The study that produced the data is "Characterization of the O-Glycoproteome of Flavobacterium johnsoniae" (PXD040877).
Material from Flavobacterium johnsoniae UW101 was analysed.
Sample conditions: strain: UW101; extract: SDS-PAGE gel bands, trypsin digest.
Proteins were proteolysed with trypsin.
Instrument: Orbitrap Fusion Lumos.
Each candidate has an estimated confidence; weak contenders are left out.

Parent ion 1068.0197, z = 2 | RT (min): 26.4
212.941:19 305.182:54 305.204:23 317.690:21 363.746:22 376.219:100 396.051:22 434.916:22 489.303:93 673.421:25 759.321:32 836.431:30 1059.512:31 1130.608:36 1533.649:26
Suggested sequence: GEYNNANNKQDDVAIIASAK 90%
Mods: none
Formula: C89H143N27O34
Theoretical neutral mass: 2134.0291 Da
Explained intensity: 71%
Bond coverage: 7 of 19
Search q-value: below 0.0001
Order taken from the database: G1-N4, N5-K9, Q10-V13, S18-K20
Fragment annotation: 305.18 -> y3; 376.22 -> y4; 489.30 -> y5; 673.42 -> y7; 836.43 -> y16^2; 1059.51 -> p-NH3^2; 1130.61 -> y11; 1533.65 -> b14